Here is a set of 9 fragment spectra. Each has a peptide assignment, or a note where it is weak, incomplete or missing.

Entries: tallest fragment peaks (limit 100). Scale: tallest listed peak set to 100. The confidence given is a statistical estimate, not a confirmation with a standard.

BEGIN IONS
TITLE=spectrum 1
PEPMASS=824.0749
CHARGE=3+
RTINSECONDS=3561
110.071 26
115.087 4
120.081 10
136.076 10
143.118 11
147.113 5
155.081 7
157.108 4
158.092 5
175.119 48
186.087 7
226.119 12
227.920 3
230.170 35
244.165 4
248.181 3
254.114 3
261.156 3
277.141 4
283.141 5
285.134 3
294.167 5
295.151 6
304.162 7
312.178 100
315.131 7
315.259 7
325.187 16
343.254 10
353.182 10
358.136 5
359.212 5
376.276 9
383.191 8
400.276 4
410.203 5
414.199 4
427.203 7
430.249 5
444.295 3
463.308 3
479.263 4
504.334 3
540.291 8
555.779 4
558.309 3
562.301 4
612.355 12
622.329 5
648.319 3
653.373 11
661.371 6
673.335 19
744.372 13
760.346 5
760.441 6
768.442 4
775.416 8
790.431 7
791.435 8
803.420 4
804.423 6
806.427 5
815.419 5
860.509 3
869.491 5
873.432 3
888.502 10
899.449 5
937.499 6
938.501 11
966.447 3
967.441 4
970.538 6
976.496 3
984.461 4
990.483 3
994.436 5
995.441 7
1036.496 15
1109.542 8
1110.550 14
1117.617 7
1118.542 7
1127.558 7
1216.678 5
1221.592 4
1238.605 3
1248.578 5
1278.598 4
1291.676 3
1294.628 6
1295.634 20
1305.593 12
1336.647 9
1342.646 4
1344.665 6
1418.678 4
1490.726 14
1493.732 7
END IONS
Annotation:
175.119  y1+
230.170  intact tag
673.335  b4+
744.372  b5+
804.423  y7+ iso1
158.092  y1-NH3+
359.212  b1+
430.249  b2+
803.420  y7+
157.108  y1-H2O+
1342.646  y13+
558.309  b3+
444.295  y4+
First choice: [TMT6plex]-EAQDAPGLDPQGAADC[Carbamidomethyl]AQGVLR isolated at M+2
Est. probability: 0.80

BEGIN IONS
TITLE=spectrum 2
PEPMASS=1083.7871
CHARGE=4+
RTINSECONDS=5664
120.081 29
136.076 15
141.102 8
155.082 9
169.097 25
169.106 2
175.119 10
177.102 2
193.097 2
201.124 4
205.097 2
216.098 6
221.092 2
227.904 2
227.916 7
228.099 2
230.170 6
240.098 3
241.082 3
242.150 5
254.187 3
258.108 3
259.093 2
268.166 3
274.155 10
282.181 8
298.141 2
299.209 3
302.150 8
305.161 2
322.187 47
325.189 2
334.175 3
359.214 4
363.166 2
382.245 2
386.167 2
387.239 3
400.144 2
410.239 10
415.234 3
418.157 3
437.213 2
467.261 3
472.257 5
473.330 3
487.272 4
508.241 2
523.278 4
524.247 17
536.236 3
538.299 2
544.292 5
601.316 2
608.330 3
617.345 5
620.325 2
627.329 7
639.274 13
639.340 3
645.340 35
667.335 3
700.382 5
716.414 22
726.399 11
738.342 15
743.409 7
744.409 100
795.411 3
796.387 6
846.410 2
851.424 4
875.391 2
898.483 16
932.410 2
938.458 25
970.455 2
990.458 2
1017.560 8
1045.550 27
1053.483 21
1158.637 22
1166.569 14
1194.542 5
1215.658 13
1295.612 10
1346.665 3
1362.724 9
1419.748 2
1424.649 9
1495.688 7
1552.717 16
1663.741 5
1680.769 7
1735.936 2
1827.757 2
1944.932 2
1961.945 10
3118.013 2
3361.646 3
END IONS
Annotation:
744.409  b5+
322.187  y2+
645.340  b4+
120.081  imm(F)
1045.550  b8+
938.458  y8+
169.097  PA internal
716.414  a5+
1158.637  b9+
1053.483  y9+
524.247  y4+
898.483  b7+
1552.717  y14+
738.342  y6+
136.076  imm(Y)
1166.569  y10+
639.274  y5+
1215.658  b10+
726.399  b5-H2O+
1295.612  y11+
410.239  PAIQ internal
1961.945  y18+
175.119  y1+
1362.724  b11+
1424.649  y12+
155.082  PG internal
282.181  PAI internal
302.150  PGF internal
141.102  PA-CO internal
1017.560  a8+
1495.688  y13+
1680.769  y15+
627.329  b4-H2O+
230.170  intact tag
216.098  SQ internal
617.345  a4+
544.292  b3+
1663.741  y15-NH3+
242.150  IQ internal
472.257  PGFIG internal
359.214  b1+
487.272  b2+
201.124  TV internal
851.424  y7+
467.261  PAIQG internal
240.098  GAE-H2O internal
415.234  PGFI internal
268.166  VPA internal
334.175  LGY internal
418.157  SQSD internal
258.108  GAE internal
241.082  EE-H2O internal
193.097  GY-CO internal
305.161  y2-NH3+
1944.932  y18-NH3+
1419.748  b12+
437.213  y3+
205.097  GF internal
386.167  QGAE internal
363.166  GFGT internal
538.299  PAIQGA internal
259.093  EE internal
221.092  GY internal
177.102  GF-CO internal
First choice: [TMT6plex]-EQGTVPGFIGFGTSQSDLGYVPAIQGAEEIDSLVDSDFR isolated at M+1
Est. probability: 0.99

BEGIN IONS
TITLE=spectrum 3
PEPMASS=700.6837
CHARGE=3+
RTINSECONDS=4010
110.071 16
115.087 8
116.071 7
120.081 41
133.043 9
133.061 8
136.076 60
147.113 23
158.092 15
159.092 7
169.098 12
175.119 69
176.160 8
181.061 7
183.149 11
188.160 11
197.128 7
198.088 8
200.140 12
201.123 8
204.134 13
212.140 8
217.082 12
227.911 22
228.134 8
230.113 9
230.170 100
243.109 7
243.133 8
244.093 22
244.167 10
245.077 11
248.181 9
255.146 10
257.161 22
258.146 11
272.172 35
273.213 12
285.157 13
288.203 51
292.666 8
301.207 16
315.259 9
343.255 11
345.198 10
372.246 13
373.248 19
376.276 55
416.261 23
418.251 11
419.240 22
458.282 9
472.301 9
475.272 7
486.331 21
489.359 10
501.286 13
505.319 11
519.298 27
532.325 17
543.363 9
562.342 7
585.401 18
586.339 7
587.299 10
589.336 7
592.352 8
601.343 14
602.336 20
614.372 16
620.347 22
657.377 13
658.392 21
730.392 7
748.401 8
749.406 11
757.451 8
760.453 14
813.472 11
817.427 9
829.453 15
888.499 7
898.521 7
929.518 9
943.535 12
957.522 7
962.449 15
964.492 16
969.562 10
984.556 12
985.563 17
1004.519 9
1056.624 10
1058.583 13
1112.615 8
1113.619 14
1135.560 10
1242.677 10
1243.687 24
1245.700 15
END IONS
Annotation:
230.170  intact tag
175.119  y1+
120.081  imm(F)
272.172  y2+
519.298  b3+
620.347  b4+
419.240  y3+
602.336  b4-H2O+
532.325  y4+
158.092  y1-NH3+
501.286  b3-H2O+
418.251  b2+
749.406  b5+ iso1
255.146  y2-NH3+
748.401  b5+
592.352  a4+
730.392  b5-H2O+
888.499  y7+
First choice: [TMT6plex]-STTTQTDMDENILFPR isolated at M+2
Est. probability: 0.99

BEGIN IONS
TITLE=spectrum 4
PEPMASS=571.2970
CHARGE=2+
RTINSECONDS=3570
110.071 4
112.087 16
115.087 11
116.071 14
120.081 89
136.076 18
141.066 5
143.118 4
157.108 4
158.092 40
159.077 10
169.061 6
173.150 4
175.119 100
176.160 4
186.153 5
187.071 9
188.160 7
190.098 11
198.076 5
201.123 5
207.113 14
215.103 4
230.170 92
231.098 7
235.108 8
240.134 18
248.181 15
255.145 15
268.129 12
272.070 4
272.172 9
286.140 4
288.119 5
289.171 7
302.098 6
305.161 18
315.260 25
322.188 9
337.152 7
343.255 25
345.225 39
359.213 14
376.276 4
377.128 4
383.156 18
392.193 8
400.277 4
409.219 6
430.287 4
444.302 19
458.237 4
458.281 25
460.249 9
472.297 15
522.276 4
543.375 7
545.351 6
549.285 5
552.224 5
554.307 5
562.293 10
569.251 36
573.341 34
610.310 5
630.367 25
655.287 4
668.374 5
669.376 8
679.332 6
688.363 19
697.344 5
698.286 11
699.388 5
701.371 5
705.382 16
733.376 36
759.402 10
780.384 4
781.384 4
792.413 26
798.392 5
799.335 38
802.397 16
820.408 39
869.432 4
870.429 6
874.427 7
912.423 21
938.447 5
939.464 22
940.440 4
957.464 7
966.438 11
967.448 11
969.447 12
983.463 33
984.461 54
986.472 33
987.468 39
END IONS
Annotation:
175.119  y1+
230.170  intact tag
120.081  imm(F)
158.092  y1-NH3+
820.408  b6+
799.335  y7+
733.376  b5+
569.251  y5+
573.341  b3+
792.413  a6+
343.255  b1+
315.260  a1+
630.367  b4+
444.302  b2+
305.161  y2-NH3+
705.382  a5+
112.087  imm(R-NH3)
802.397  b6-H2O+
698.286  y6+
562.293  prec-H2O++
322.188  y2+
392.193  y3-NH3+
545.351  a3+
409.219  y3+
552.224  y5-NH3+
288.119  TEG internal
157.108  y1-H2O+
First choice: [TMT6plex]-LTEGCSFR
Est. probability: 0.99

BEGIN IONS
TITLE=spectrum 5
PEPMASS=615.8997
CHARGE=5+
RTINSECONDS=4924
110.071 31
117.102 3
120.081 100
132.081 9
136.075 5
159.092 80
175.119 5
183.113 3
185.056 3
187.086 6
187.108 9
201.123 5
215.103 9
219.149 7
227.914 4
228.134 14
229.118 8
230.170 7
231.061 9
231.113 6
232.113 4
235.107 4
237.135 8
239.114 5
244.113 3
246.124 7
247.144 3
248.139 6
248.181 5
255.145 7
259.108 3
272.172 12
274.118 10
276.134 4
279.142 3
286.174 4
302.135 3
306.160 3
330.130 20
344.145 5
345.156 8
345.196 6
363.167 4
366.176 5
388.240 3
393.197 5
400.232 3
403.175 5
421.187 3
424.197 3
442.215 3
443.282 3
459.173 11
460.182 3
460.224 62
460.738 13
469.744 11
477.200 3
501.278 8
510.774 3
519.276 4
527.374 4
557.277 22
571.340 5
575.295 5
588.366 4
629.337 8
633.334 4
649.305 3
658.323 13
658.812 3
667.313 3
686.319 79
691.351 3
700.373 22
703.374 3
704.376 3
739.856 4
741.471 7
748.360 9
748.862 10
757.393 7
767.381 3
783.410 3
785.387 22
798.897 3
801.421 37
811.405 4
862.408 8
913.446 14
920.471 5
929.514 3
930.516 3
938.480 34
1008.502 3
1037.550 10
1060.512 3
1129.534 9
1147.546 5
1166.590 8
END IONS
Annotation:
120.081  imm(F)
159.092  imm(W)
686.319  b4+
460.224  b2+
801.421  y7+
938.480  y8+
110.071  imm(H)
700.373  y6+
557.277  b3+
785.387  b5+
330.130  VDD internal
913.446  b6+
228.134  VQ internal
658.323  a4+
460.738  y8-H2O++
272.172  y2+
459.173  DDVE internal
469.744  y8++
1037.550  y9+
748.862  y13++ iso1
274.118  SW internal
1129.534  b8-H2O+
231.061  DD internal
215.103  VD internal
748.360  y13++
187.108  VD-CO internal
229.118  EV internal
629.337  y5+
501.278  y4+
1166.590  y10+
345.156  QFS-H2O internal
237.135  VH internal
230.170  intact tag
255.145  y2-NH3+
246.124  SW-CO internal
757.393  a5+
219.149  FV-CO internal
248.139  QF-CO internal
345.196  b1+
920.471  y8-H2O+
175.119  y1+
344.145  DVE internal
201.123  EV-CO internal
403.175  FSW-H2O internal
366.176  EVH internal
1147.546  b8+
239.114  HT internal
276.134  QF internal
633.334  y11++
363.167  QFS internal
235.107  FS internal
519.276  y9++
247.144  FV internal
767.381  b5-H2O+
783.410  y7-H2O+
477.200  FVDD internal
442.215  b2-H2O+
1060.512  b7+
400.232  y3+
421.187  FSW internal
First choice: [TMT6plex]-DDPEVQFSWFVDDVEVHTAQTQPR isolated at M+1
Est. probability: 0.99

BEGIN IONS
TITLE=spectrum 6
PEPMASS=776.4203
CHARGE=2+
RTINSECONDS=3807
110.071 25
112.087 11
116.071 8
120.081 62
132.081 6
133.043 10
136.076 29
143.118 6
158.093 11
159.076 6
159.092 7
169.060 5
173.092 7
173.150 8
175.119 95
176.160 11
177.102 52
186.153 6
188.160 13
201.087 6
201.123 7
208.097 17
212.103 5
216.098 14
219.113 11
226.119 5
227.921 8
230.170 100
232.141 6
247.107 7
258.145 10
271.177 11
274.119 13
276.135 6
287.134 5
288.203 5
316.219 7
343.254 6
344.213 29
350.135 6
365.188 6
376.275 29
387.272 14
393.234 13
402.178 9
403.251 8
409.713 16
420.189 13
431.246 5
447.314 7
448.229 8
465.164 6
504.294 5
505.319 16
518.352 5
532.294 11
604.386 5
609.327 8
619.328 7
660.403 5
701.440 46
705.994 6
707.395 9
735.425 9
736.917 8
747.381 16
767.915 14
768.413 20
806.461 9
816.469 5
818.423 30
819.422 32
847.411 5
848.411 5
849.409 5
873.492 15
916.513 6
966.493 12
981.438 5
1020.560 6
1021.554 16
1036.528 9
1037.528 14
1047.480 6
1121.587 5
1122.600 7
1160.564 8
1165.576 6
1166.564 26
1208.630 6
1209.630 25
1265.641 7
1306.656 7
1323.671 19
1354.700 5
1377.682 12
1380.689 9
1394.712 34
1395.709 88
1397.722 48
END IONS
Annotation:
230.170  intact tag
175.119  y1+
120.081  imm(F)
818.423  b6+
344.213  b1+
768.413  prec-NH3++ iso1
747.381  b5+
767.915  prec-NH3++
387.272  y3+
112.087  imm(R-NH3)
158.093  y1-NH3+
532.294  b3+
271.177  y2-NH3+
1036.528  b8+
403.251  a2+
619.328  b4+
316.219  a1+
1165.576  b9+
1208.630  y11+
288.203  y2+
287.134  SQA internal
431.246  b2+
1121.587  y10+
504.294  a3+
First choice: [TMT6plex]-NSTSQAFAEVLR
Est. probability: 0.99

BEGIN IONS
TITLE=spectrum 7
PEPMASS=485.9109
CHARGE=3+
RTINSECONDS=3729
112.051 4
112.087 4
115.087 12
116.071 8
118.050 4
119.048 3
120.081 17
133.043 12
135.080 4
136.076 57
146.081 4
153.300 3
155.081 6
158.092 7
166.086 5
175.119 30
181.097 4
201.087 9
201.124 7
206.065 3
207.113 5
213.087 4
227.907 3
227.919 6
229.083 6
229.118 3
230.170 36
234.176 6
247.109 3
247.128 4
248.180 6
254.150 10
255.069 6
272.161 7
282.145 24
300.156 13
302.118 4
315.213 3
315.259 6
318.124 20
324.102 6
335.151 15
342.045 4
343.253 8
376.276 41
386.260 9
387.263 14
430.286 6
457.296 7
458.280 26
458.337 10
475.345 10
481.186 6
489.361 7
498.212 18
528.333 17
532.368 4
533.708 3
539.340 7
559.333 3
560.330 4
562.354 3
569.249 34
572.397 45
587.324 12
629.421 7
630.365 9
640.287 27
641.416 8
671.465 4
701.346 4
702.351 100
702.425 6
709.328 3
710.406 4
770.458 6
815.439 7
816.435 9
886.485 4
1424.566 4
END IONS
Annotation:
702.351  b4+
136.076  imm(Y)
230.170  intact tag
569.249  y4+
175.119  y1+
640.287  y5+
458.280  b2+
318.124  y2-NH3+
498.212  y3+
335.151  y2+
300.156  DLA internal
587.324  b3+
133.043  imm(C(cam))
816.435  b5+ iso1
343.253  b1+
815.439  b5+
201.124  DL-CO internal
158.092  y1-NH3+
481.186  y3-NH3+
430.286  a2+
315.259  a1+
324.102  YC[Carbamidomethyl] internal
112.087  imm(R-NH3)
559.333  a3+
229.118  DL internal
First choice: [TMT6plex]-LDEDLAAYC[Carbamidomethyl]R isolated at M+1
Est. probability: 0.99

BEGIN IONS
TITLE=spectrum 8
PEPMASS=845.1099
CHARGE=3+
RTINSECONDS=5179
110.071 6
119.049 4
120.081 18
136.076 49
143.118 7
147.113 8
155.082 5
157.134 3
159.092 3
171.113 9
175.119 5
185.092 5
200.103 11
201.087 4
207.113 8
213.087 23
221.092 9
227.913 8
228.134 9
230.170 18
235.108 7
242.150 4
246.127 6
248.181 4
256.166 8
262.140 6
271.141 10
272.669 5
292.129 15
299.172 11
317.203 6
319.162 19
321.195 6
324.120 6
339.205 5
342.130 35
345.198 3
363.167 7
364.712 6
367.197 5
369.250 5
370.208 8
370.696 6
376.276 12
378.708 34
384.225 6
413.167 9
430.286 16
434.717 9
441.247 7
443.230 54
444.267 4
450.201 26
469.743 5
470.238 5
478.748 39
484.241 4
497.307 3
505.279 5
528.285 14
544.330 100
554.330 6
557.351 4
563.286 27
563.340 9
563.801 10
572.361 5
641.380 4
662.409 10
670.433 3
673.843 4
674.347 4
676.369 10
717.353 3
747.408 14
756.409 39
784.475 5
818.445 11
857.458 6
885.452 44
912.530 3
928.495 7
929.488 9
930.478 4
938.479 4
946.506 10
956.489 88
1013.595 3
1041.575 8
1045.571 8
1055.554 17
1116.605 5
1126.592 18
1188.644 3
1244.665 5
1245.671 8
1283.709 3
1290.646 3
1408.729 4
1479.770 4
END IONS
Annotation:
956.489  b7+
885.452  b6+
756.409  b5+
230.170  intact tag
1055.554  b8+
928.495  a7+
857.458  a6+
175.119  y1+
938.479  b7-H2O+
641.380  b4+
First choice: [TMT6plex]-INPSDEAVSTEVRLM[Oxidation]ITDAAR
Est. probability: 0.65
Other contenders: [TMT6plex]-INSPDEAVSTEVRLM[Oxidation]ITDAAR, 0.05
The order of two neighbouring residues is in doubt.

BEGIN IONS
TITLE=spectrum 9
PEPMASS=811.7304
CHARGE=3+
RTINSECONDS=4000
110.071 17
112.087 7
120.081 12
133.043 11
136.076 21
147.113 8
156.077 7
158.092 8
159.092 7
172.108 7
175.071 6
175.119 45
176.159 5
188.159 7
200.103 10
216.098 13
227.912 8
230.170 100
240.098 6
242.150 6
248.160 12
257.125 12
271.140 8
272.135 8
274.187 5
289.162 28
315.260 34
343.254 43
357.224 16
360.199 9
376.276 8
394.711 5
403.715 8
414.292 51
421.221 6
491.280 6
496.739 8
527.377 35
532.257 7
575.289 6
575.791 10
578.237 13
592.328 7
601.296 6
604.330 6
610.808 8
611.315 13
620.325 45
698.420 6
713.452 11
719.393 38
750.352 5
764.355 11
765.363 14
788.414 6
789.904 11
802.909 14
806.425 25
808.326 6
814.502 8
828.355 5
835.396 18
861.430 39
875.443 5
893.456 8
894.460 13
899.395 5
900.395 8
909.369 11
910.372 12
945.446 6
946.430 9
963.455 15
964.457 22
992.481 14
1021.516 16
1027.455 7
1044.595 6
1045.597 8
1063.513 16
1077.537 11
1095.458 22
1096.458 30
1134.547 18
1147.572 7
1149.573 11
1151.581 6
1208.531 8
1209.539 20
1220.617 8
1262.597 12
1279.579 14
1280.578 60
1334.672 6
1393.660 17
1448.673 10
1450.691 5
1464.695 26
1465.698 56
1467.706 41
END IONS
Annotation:
230.170  intact tag
175.119  y1+
620.325  b3+
719.393  b4+
806.425  b5+
964.457  y8-CH4SO+ iso1
136.076  imm(Y)
835.396  y7-CH4SO+
357.224  y3-CH4SO+
1021.516  b7+
963.455  y8-CH4SO+
765.363  y6-CH4SO+ iso1
894.460  b6+ iso1
120.081  imm(F)
1149.573  b8+
764.355  y6-CH4SO+
893.456  b6+
158.092  y1-NH3+
900.395  y7+ iso1
1220.617  b9+
271.140  QAA internal
592.328  a3+
1147.572  y10-CH4SO+
112.087  imm(R-NH3)
1027.455  y8+
788.414  b5-H2O+
601.296  y5-CH4SO+
491.280  b2+
421.221  y3+
899.395  y7+
875.443  b6-H2O+
828.355  y6+
274.187  y2+
First choice: [TMT6plex]-FNEVSSQQAAIQAYEDM[Oxidation]VR isolated at M+2
Est. probability: 0.99

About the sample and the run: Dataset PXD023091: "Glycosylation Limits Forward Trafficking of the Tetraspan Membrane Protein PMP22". Material from Homo sapiens was analysed. Sample conditions: strain: HEK293; material: cell lysate; treatment: anti-myc co-immunoprecipitation (PMP22 bait); extract: anti-myc immunoprecipitate; method: TMT 6-plex, MudPIT LC-MS/MS. Protease: trypsin. The fragments were produced by HCD.